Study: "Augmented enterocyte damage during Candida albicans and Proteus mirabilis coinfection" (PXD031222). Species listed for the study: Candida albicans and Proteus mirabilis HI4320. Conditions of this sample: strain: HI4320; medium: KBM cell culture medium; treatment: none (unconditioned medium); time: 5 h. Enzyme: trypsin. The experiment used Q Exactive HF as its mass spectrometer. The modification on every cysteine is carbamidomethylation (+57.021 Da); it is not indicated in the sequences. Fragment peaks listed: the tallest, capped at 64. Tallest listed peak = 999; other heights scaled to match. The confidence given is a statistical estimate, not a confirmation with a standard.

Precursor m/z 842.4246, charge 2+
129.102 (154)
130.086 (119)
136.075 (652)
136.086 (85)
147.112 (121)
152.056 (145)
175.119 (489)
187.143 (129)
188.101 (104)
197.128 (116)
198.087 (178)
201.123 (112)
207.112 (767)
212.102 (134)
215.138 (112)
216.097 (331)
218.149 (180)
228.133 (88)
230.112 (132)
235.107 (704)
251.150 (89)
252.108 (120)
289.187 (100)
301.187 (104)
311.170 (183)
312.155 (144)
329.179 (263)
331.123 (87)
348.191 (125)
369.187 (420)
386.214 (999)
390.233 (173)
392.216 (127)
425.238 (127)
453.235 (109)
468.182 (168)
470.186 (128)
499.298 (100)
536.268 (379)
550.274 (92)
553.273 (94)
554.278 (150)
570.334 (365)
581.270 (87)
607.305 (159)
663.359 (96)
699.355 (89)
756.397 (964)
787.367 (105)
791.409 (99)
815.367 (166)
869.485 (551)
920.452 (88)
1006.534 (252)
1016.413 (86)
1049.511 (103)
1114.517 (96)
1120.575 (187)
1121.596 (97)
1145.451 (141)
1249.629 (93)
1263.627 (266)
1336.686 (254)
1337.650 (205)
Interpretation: AYISENHLGEAIPNR
Conf.: confident, 99%
PTMs: none
Chemical formula: C73H114N22O24
Mass error: -1.8 ppm
Intensity explained: 57%
Cleavages seen: 11 of 14
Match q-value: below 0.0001
Protein: HlyD-family secretion protein (PMI0618, B4ESV8)
Precursor neutral mass: 1682.835 Da
Order not shown by the fragments: A1-Y2, G9-E10, P13-N14
Identified fragments:
386.214 → y3
756.397 → y7
207.112 → a2
235.107 → b2
136.075 → Y immonium
869.485 → y8
175.119 → y1
369.187 → y3-NH3
570.334 → y5
1006.534 → y9
1120.575 → y10
468.182 → int. SENH
815.367 → b7
212.102 → int. PN
348.191 → b3
252.108 → int. NH
201.123 → int. IS
787.367 → a7
499.298 → y4
1114.517 → b10
1249.629 → y11
251.150 → int. HL
331.123 → int. SEN